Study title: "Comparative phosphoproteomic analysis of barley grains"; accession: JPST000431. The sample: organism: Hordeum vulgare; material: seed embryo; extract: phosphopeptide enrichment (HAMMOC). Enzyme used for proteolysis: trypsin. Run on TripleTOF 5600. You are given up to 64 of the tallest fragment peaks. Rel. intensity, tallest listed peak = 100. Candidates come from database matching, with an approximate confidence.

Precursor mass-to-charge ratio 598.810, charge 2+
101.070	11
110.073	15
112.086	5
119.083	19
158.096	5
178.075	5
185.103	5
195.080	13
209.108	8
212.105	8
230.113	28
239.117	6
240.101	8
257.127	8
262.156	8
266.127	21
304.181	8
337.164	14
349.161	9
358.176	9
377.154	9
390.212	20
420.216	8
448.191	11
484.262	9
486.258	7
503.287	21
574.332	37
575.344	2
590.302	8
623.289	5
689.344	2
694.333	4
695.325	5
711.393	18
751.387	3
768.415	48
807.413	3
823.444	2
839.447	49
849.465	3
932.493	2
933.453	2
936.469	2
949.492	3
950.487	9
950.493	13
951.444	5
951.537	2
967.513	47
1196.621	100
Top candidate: TQQAGHAIQSR
Assignment confidence: 99%
Modifications: none
Formula: C48H81N19O17
Explained intensity: 75%
Bond coverage: 8 of 10
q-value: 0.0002
Neutral mass: 1195.605 Da
Stretches of unproven order: T1-Q2, S10-R11
Assignments: 262.156 -> y2, 390.212 -> y3, 503.287 -> y4, 574.332 -> y5, 711.393 -> y6, 768.415 -> y7, 839.447 -> y8, 967.513 -> y9, 484.262 -> y9 2+, 230.113 -> b2, 358.176 -> b3, 623.289 -> b6, 694.333 -> b7, 807.413 -> b8, 158.096 -> y1-NH3, 486.258 -> y4-NH3, 751.387 -> y7-NH3, 949.492 -> y9-H2O, 950.487 -> y9-NH3, 212.105 -> b2-H2O, 590.302 -> precursor-NH3 2+, 1196.621 -> precursor, 257.127 -> QQ internal, 266.127 -> AGH internal, 337.164 -> AGHA internal, 110.073 -> imm H